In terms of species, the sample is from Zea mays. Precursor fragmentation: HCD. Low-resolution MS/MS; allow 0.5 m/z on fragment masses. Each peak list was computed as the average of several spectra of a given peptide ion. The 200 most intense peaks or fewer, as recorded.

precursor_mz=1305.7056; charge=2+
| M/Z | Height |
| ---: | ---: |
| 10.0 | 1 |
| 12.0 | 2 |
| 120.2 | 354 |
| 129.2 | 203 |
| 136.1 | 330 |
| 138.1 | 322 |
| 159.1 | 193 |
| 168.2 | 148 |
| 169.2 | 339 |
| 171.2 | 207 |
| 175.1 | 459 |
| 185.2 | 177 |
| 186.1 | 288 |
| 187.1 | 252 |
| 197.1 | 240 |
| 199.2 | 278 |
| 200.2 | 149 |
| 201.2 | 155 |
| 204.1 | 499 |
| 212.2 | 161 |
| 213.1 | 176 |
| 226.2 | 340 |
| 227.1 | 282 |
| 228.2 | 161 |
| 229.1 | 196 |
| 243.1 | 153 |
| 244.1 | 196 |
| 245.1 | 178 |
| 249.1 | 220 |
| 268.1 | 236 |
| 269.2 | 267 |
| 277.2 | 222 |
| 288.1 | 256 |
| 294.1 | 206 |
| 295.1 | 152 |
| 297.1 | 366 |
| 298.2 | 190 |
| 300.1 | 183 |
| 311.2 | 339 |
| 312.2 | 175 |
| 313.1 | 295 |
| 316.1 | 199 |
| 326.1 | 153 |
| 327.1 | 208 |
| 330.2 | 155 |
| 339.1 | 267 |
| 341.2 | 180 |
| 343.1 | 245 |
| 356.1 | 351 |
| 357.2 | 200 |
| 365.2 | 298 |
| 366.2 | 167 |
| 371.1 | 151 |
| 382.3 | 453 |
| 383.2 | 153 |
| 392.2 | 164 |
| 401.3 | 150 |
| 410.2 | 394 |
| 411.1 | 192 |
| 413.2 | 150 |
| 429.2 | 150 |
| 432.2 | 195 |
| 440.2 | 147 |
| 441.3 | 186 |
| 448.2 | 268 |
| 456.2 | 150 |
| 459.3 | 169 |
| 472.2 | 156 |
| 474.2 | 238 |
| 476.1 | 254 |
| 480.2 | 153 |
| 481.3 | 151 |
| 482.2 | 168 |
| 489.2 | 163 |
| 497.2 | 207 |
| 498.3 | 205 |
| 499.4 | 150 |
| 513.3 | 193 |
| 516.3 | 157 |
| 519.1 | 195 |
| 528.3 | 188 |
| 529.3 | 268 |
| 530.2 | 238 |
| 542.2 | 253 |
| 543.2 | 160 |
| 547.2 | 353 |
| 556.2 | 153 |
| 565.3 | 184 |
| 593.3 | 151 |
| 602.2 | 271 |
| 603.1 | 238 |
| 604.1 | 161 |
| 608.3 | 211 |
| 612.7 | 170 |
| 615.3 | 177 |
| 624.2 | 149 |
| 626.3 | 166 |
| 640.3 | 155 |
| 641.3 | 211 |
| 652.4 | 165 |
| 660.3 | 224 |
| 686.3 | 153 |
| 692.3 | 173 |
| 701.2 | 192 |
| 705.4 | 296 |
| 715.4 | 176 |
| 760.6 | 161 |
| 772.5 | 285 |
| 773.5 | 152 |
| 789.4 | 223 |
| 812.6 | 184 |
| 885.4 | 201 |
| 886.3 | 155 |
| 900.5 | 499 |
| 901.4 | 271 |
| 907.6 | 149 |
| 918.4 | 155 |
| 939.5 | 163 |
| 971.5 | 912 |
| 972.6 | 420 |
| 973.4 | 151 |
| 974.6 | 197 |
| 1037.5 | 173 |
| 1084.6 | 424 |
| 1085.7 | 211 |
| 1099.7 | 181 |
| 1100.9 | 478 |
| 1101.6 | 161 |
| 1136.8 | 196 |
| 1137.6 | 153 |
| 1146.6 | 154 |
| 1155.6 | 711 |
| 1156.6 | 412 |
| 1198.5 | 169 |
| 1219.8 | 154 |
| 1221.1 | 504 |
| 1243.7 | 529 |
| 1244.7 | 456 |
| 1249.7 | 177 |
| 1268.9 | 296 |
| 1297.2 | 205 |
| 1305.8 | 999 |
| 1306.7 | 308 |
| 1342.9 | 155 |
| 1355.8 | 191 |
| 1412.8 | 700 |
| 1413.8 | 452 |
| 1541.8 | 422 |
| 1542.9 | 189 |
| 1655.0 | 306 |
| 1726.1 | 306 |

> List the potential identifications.
1) LGPAAPTNYALEGSIAIAGAAVQWLR, probability 99%

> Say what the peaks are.
  136.1 immonium Y
  159.1 immonium W
  171.2 b2
  175.1 y1
  268.1 b3
  288.1 y2
  311.2 a4
  339.1 b4
  392.2 b5-H2O
  410.2 b5
  456.2 y3-H2O
  474.2 y3
  489.2 b6-H2O
  602.2 y4
  608.3 b7
  701.2 y5
  772.5 y6
  773.5 y6 isotope
  885.4 b9
  900.5 y8
  901.4 y8 isotope
  939.5 b10-NH3
  971.5 y9
  972.6 y9 isotope
  1084.6 y10
  1085.7 y10 isotope
  1136.8 y22++
  1155.6 y11
  1156.6 y11 isotope
  1198.5 b12
  1268.9 y12
  1355.8 y13
  1412.8 y14
  1413.8 y14 isotope
  1541.8 y15
  1542.9 y15 isotope
  1655.0 y16
  1726.1 y17

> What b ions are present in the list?
b2, b3, b4, b5, b7, b9 and b12.

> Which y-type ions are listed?
y1, y2, y3, y4, y5, y6, y8, y9, y10, y11, y12, y13, y14, y15, y16, y17 and y22.

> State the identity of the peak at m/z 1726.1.
m/z 1726.1 represents y17, namely the last 17 residues (ALEGSIAIAGAAVQWLR), charge 1+.